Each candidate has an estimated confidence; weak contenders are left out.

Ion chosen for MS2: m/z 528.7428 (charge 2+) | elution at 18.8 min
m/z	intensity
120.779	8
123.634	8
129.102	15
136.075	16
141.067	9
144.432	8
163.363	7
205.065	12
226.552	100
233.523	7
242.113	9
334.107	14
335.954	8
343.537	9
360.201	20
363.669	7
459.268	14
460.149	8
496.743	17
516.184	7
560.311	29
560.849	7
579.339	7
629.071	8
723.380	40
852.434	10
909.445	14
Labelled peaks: 360.201 -> y3 +GQR; 459.268 -> y4 +V; 560.311 -> y5 +T; 723.380 -> y6 +Y; 909.445 -> y8 +GE; 205.065 -> b2 +M(+15.99)G; 334.107 -> b3 +E; 141.067 -> b2-64; 496.743 -> precursor-64(2+); 136.075 -> imm(Y)
Likeliest peptide: M(+15.99)GEYTVGQR, probability 0.99
Modifications: oxidation on M1 | Calculated mass: 1055.4706 Da | Share of listed intensity explained: 44% | Cleavages seen: 6 of 8 | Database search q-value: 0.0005 | From protein: Outer membrane protein assembly factor BamB, contains PQQ-like beta-propeller repeat (SAMN02745226_00208, A0A1M7RVC9) | Organism: Fervidobacterium gondwanense | Stretches of unproven order: G7-R9

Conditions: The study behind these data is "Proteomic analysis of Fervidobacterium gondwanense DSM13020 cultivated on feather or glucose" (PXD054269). The sample analysed here came from Fervidobacterium gondwanense DSM 13020. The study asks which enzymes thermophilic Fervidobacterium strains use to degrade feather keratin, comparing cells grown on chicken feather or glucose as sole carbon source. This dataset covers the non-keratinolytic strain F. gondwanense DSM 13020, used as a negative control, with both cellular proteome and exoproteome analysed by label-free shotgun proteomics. Proteolysis: trypsin. Run on Orbitrap Exploris 480.